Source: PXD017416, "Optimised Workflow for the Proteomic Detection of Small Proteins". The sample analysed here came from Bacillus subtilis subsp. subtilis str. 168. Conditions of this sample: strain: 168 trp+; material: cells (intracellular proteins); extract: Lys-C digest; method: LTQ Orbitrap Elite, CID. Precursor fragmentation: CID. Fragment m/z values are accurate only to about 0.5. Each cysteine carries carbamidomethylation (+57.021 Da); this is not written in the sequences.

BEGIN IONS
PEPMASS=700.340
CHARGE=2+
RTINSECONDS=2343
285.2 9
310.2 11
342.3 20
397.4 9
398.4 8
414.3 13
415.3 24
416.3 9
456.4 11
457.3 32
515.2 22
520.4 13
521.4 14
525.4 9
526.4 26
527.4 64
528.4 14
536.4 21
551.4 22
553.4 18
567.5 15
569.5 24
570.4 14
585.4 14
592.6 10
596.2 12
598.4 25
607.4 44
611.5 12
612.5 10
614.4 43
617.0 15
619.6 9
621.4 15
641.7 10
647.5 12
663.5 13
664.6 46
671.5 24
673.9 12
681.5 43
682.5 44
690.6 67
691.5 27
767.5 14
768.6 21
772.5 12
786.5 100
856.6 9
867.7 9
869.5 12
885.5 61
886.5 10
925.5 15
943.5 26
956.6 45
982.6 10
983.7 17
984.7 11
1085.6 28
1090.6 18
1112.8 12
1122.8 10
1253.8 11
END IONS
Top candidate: GEQEAVDTLFYK 99%
Chemical formula: C63H94N14O22
Monoisotopic mass: 1398.6667 Da
Explained intensity: 36%
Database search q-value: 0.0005
Taxon: Bacillus subtilis
Observed mass: 1398.665 Da
Specificity: one end was not made by the enzyme
Stretches of unproven order: G1-E2, Y11-K12
Identified fragments:
m/z 786.5: y6+
m/z 885.5: y7+
m/z 956.6: y8+
m/z 607.4: y10++
m/z 614.4: b6+
m/z 457.3: y3+
m/z 1085.6: y9+
m/z 943.5: b9+
m/z 671.5: y5+
m/z 515.2: b5+
m/z 1090.6: b10+
m/z 925.5: b9-H2O+
m/z 570.4: y4+
m/z 596.2: b6-H2O+
m/z 310.2: y2+
m/z 886.5: y7+ iso1